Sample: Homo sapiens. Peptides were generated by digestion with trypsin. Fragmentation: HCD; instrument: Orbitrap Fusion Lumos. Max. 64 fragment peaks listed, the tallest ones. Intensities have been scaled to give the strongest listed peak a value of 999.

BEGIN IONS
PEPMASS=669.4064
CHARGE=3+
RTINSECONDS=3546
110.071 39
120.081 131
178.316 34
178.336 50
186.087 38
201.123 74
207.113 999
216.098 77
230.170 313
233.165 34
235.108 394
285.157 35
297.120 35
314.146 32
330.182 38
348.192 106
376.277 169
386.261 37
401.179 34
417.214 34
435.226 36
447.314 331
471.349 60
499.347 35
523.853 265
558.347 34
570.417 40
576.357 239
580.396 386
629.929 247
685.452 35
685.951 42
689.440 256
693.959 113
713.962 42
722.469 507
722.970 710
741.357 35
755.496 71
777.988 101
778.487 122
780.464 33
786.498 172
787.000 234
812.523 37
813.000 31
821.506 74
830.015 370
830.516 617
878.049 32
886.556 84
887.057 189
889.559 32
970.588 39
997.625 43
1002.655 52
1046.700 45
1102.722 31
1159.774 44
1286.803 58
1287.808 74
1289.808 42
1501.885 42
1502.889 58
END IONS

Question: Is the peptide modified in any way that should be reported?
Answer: Yes, the peptide has a TMT 6/10/11-plex tag on K10 and a TMT 6/10/11-plex tag on K14.

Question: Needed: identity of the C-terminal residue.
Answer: K, lysine.

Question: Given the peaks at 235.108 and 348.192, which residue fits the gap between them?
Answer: The step is 113.084; leucine or isoleucine (L/I) has residue mass 113.084 and matches it.

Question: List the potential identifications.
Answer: SFLSQGQVLK[+229.1629]LEAK[+229.1629] (prob. 99%)

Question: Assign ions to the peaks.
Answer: 376.277: y1, 447.314: y2, 576.357: y3, 689.440: y4, 1046.700: y5, 523.853: y5^2+, 1159.774: y6, 580.396: y6^2+, 629.929: y7^2+, 693.959: y8^2+, 722.469: y9^2+, 786.498: y10^2+, 830.015: y11^2+, 886.556: y12^2+, 235.108: b2, 348.192: b3, 435.226: b4, 558.347: y3-18, 685.452: y8-17^2+, 713.962: y9-17^2+, 777.988: y10-17^2+, 821.506: y11-17^2+, 878.049: y12-17^2+, 330.182: b3-18, 417.214: b4-18, 207.113: a2, 186.087: internal-QG, 201.123: internal-LS, 216.098: internal-SQ, 285.157: internal-GQV, 314.146: internal-QGQ, 401.179: internal-SQGQ, 471.349: internal-LK[+229.1629], 570.417: internal-VLK[+229.1629], 120.081: immonium F, 230.170: whole tag, 685.951: y8-17^2+ isotope, 722.970: y9^2+ isotope, 778.487: y10-17^2+ isotope, 787.000: y10^2+ isotope, 830.516: y11^2+ isotope